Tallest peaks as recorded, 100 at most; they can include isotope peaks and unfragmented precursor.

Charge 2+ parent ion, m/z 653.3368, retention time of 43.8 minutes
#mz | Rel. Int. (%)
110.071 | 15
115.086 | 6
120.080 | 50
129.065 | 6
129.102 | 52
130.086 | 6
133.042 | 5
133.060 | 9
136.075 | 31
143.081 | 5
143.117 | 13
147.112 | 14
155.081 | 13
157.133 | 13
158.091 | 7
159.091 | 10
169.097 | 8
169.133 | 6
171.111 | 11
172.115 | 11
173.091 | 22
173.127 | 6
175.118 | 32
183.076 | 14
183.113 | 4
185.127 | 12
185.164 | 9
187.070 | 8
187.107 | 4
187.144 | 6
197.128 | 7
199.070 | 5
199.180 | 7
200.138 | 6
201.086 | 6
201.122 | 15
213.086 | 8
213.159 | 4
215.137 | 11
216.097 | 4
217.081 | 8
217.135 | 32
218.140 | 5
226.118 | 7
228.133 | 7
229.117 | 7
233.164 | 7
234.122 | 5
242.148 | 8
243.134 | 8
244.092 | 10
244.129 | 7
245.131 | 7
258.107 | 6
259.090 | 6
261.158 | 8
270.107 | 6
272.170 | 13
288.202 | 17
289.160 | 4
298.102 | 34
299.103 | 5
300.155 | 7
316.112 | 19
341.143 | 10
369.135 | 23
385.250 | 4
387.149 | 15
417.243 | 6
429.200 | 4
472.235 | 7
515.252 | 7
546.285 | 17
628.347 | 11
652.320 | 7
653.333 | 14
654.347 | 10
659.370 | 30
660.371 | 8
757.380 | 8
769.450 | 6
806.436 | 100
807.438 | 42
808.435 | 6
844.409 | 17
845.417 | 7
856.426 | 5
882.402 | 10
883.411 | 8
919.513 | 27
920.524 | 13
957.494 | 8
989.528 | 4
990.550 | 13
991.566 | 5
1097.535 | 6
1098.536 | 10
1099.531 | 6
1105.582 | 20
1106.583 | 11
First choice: EADAIFIEELR [0.99]
Molecular formula: C58H92N14O20
Theoretical neutral mass: 1304.6612 Da
Precursor mass error: -1.7 ppm
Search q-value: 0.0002
Stretches of unproven order: E1-A2
Fragment assignments: y1 (175.118), y2 (288.202), y3 (417.243), y4 (546.285), y5 (659.370), y6 (806.436), y7 (919.513), y8 (990.550), y9 (1105.582), b2 (201.086), b3 (316.112), b4 (387.149), y1-NH3 (158.091), b2-H2O (183.076), b3-H2O (298.102), b4-H2O (369.135), a2 (173.091), precursor++ (653.333), internal ADA (258.107), internal DAI (300.155), imm. F (120.080), b3-H2O iso1 (299.103), y5 iso1 (660.371), y6 iso1 (807.438), y6 iso2 (808.435), y7 iso1 (920.524), y9 iso1 (1106.583)

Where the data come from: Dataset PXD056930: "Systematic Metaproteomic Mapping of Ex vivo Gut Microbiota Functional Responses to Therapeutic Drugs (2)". The sample: organism: human gut metagenome; material: feces (ex vivo cultured gut microbiota). Proteins were proteolysed with trypsin. The instrument was Orbitrap Exploris 480, and the fragmentation method was HCD.